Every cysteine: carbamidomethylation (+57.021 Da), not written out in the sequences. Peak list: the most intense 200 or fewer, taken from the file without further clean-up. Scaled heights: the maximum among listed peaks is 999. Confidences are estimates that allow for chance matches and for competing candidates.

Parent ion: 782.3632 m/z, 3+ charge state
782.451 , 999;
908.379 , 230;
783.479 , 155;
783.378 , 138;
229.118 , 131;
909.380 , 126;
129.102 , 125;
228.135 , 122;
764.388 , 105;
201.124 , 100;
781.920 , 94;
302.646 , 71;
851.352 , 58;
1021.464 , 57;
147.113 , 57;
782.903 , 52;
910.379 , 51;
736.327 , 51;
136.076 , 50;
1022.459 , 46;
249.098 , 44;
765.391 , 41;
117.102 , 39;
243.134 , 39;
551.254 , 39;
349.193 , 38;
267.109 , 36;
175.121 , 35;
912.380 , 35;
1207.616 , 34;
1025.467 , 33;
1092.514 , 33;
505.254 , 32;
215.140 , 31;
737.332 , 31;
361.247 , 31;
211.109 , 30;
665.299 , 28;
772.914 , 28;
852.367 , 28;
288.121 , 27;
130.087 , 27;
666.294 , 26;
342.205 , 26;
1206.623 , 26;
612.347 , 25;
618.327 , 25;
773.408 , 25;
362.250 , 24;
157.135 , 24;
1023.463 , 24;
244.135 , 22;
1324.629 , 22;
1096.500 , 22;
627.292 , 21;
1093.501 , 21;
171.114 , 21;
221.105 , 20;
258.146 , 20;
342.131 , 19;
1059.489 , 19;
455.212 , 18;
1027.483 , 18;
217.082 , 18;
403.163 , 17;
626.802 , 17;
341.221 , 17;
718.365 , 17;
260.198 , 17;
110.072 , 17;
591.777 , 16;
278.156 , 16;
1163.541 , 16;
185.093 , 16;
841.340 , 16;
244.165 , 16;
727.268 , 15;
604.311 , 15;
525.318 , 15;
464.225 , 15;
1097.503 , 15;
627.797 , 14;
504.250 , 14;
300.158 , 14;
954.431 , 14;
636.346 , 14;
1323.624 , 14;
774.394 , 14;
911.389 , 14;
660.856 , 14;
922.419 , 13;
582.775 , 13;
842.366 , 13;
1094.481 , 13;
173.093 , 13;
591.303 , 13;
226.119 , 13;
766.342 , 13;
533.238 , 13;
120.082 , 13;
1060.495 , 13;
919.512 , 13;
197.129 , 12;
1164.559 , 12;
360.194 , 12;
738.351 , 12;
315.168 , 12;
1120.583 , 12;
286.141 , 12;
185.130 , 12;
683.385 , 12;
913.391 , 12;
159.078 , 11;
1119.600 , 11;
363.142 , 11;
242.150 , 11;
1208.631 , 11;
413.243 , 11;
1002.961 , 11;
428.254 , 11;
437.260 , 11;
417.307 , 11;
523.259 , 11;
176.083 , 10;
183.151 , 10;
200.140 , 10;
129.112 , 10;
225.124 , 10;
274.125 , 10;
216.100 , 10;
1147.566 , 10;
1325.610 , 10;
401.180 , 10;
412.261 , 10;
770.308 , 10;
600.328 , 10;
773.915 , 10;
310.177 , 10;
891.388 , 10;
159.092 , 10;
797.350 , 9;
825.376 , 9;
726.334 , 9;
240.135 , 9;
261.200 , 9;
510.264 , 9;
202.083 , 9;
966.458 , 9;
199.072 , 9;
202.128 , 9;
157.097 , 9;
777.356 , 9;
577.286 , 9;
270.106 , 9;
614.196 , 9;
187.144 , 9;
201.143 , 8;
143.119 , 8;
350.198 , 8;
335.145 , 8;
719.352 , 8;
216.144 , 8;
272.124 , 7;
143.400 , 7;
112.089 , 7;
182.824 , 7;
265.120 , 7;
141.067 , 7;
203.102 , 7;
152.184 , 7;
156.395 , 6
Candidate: VQ[+0.9840]LADKYM[+15.9949]SEAALGDANSDAMK
Reliability: outside chance
Alternative assignments: VQLADKYM[+15.9949]SEAALGDANSDAMK at M+1 - outside chance
The extra dalton could be deamidation or an isotope peak.
Interpreted peaks, assuming the first:
129.102	y(1)-H2O
130.087	y(1)-NH3
136.076	imm(Y)
147.113	y(1)
201.124	a(2)
202.128	a(2) isotope
211.109	b(2)-H2O
229.118	b(2)
242.150	int ALG
272.124	int EAA
278.156	y(2)
286.141	int LGD
288.121	int SEA
300.158	int LAD
315.168	int ADK
342.205	b(3)
349.193	y(3)
350.198	y(3) isotope
413.243	b(4)
428.254	int LADK
464.225	y(4)
510.264	b(5)-H2O
533.238	y(5)-H2O
551.254	y(5)
582.775	b(10)-H2O^2+
591.777	b(10)^2+
627.292	b(11)^2+
627.797	b(11)^2+ isotope
665.299	y(6)
719.352	b(13)^2+
736.327	y(7)
737.332	y(7) isotope
851.352	y(8)
908.379	y(9)
909.380	y(9) isotope
910.379	y(9) 2nd isotope
911.389	y(9) 3rd isotope
966.458	b(8)
1021.464	y(10)
1022.459	y(10) isotope
1023.463	y(10) 2nd isotope
1025.467	b(20)-H2O^2+
1092.514	y(11)
1163.541	y(12)
1324.629	b(12)

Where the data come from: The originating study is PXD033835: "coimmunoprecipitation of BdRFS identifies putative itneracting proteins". This sample is of Brachypodium distachyon origin. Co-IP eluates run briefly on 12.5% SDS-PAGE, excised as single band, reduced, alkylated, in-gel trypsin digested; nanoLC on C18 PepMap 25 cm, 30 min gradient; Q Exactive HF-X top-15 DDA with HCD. Experimental condition: material: leaf; health: healthy; extract: co-immunoprecipitation eluate, in-gel trypsin digest. Enzyme used for proteolysis: trypsin. Fragmentation technique: HCD.